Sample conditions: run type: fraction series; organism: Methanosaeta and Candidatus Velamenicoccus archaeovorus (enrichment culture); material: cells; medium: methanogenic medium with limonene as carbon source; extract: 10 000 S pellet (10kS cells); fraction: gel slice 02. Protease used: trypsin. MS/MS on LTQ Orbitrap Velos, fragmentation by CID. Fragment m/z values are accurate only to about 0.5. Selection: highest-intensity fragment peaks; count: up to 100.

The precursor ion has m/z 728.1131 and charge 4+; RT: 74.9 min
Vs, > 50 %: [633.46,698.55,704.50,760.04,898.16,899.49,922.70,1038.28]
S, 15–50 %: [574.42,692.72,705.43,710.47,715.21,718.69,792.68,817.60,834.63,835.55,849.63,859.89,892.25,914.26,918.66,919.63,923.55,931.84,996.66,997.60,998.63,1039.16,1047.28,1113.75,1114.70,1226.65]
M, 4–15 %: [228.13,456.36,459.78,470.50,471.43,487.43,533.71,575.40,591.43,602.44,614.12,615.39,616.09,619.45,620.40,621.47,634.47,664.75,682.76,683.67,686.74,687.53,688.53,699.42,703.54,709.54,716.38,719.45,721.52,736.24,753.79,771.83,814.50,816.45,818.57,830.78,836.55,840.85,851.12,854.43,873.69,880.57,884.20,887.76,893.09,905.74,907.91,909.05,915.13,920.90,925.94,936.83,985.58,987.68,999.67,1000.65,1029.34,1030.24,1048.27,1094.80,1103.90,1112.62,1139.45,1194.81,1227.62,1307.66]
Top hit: VTDSNWLAIHDESDNFFTIAYPILK [very strong]
Elemental formula: C135H197N31O41 | Theoretical neutral mass: 2908.4283 Da | Mass error: -1.7 ppm | Explained intensity: 32% | Bonds covered: 10 of 24 | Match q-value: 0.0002 | Neutral mass: 2908.423 Da
Ions assigned:
470.50 y_4
615.39 y_5-H2O
633.46 y_5
634.47 y_5 isotope
703.54 b_6
704.50 y_6
705.43 y_6 isotope
721.52 y_12++
816.45 b_7
817.60 y_7
818.57 y_7 isotope
849.63 b_15++
918.66 y_8
919.63 y_8 isotope
922.70 b_16++
987.68 b_17-H2O++
996.66 b_17++
1038.28 b_18-H2O++
1047.28 b_18++
1139.45 b_20++
1194.81 y_10-H2O